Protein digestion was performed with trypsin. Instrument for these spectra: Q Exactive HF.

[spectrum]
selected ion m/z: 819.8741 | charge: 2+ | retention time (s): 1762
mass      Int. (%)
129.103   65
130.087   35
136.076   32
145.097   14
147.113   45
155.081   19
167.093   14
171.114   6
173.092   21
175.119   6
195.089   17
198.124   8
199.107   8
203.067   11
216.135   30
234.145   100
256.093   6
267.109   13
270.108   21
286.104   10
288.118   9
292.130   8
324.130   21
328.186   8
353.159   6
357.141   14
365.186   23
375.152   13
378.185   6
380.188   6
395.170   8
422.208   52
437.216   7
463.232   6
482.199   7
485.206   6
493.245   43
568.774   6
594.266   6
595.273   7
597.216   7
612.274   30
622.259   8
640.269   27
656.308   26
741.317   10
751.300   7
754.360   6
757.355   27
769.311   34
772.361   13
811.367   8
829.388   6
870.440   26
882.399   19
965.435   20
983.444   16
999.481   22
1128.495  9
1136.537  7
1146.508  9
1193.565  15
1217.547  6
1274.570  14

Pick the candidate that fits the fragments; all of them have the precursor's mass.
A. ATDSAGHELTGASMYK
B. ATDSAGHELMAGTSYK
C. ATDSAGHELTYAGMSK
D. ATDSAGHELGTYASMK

The answer is ATDSAGHELTYAGMSK, option C. In terms of matched b and y ions, the counts are 15 for A, 13 for B, 22 for C and 15 for D.

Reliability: 99%
Marked peaks: 147.113 [y1 +K] | 234.145 [y2 +S] | 365.186 [y3 +M] | 422.208 [y4 +G] | 493.245 [y5 +A] | 656.308 [y6 +Y] | 757.355 [y7 +T] | 870.440 [y8 +L] | 999.481 [y9 +E] | 1136.537 [y10 +H] | 568.774 [y10(2+)] | 1193.565 [y11 +G] | 173.092 [b2 +AT] | 288.118 [b3 +D] | 375.152 [b4 +S] | 640.269 [b7 +AGH] | 769.311 [b8 +E] | 882.399 [b9 +L] | 983.444 [b10 +T] | 1146.508 [b11 +Y] | 1217.547 [b12 +A] | 1274.570 [b13 +G] | 129.103 [y1-H2O] | 130.087 [y1-NH3] | 216.135 [y2-H2O] | 155.081 [b2-H2O] | 270.108 [b3-H2O] | 357.141 [b4-H2O] | 622.259 [b7-H2O] | 751.300 [b8-H2O] | 965.435 [b10-H2O] | 1128.495 [b11-H2O] | 145.097 [a2] | 612.274 [a7] | 741.317 [a8] | 811.367 [parent-NH3(2+)] | 167.093 [int GH-CO] | 195.089 [int GH] | 203.067 [int DS] | 267.109 [int HE] | 292.130 [int YAG] | 324.130 [int GHE] | 353.159 [int SAGH] | 395.170 [int AGHE] | 437.216 [int GHEL] | 136.076 [Imm-Y]